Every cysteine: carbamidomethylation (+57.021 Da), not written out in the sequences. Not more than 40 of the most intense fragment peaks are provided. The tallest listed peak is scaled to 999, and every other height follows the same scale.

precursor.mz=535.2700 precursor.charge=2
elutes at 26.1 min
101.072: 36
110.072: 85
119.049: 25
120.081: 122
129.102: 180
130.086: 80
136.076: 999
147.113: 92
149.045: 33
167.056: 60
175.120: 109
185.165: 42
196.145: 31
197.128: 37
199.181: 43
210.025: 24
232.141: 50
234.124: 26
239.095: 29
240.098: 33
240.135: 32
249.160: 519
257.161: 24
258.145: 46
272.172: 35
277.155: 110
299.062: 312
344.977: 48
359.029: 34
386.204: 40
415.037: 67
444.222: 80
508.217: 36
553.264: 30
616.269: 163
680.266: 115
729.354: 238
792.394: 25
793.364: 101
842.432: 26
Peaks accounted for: 147.113 [y1 +K], 277.155 [b2 +YL], 129.102 [y1-H2O], 130.086 [y1-NH3], 257.161 [y2-H2O], 258.145 [y2-NH3], 386.204 [y3-NH3], 249.160 [a2], 101.072 [immonium Q], 120.081 [immonium F], 136.076 [immonium Y]
Suggested sequence: YLN(+0.98)FQQQK
Certainty: 55%
Close rivals: YLNFQ(+0.98)QQK (25%); YLNFQQ(+0.98)QK (10%)
Source protein: Dynein axonemal heavy chain 17 (DNAH17, Q9UFH2); Position in protein: 687-694; Protein's organism: Homo sapiens

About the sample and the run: The sample comes from Homo sapiens. Conditions of this sample: material: ejaculated spermatozoa. Enzymatic digestion was performed using trypsin. Fragmentation used: HCD.